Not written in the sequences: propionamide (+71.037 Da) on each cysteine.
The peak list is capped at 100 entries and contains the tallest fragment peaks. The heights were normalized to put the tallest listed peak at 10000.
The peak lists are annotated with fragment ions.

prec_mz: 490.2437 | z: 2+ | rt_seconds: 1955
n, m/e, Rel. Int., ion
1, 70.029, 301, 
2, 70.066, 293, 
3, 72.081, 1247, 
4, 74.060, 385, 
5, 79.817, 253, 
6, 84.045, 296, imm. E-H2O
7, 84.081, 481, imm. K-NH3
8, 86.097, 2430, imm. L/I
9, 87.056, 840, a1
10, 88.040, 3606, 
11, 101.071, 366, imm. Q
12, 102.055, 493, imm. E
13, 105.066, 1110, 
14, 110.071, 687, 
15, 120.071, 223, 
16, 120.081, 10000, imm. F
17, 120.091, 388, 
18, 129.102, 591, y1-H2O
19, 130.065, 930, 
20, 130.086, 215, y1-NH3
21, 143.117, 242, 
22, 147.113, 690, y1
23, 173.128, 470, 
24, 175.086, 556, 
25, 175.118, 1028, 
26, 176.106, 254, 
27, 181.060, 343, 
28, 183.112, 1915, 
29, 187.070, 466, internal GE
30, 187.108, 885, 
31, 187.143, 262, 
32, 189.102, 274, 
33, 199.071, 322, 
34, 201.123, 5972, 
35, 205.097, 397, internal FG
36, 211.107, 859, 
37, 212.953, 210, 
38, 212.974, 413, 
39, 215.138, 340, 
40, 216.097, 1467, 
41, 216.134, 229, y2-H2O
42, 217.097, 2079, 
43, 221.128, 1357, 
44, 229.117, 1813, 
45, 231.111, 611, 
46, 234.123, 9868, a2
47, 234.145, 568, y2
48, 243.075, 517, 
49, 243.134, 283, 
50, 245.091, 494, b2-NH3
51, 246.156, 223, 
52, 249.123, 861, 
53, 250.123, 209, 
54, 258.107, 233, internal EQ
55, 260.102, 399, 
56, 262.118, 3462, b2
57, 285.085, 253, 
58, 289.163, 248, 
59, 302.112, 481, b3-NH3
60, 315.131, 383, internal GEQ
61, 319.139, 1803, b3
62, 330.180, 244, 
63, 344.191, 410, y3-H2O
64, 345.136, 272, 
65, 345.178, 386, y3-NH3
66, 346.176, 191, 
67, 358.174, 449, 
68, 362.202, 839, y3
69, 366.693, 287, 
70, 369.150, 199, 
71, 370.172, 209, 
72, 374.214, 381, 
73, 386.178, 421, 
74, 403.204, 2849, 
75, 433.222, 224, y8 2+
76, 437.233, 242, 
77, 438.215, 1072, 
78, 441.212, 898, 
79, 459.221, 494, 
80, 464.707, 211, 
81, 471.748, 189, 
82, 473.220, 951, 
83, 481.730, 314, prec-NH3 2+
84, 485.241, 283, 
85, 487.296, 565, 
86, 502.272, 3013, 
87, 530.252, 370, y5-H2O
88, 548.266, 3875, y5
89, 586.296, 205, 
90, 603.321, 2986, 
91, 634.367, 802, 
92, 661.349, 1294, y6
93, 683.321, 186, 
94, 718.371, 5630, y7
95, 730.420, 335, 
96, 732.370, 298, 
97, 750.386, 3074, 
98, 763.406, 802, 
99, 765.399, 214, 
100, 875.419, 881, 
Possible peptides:
  NFGLGEQSK (confidence 99%)
Molecular formula: C42H66N12O15 | Precursor error: -4.3 ppm | Explained intensity: 46% | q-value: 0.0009 | Source protein: Solute carrier family 13 member 2 (SLC13A2, A0AAA9TIC9) | Protein's organism: Bos taurus | Observed mass: 978.473 Da
Apparently also in the isolation window: SQEFLQAR [z=2] - y1 175.12, b2 216.10, y2 246.16, b3 345.14, y3 374.21, y4 487.30, y5 634.37, y6 763.41

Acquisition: Origin (species): Bos taurus. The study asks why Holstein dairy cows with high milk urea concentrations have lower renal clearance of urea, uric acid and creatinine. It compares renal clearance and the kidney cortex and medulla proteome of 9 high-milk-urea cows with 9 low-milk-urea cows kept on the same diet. Sample conditions: strain: German Holstein; material: kidney cortex and medulla; medium: total mixed ration, 15% crude protein. The protease here was trypsin. Recorded on Q Exactive HF.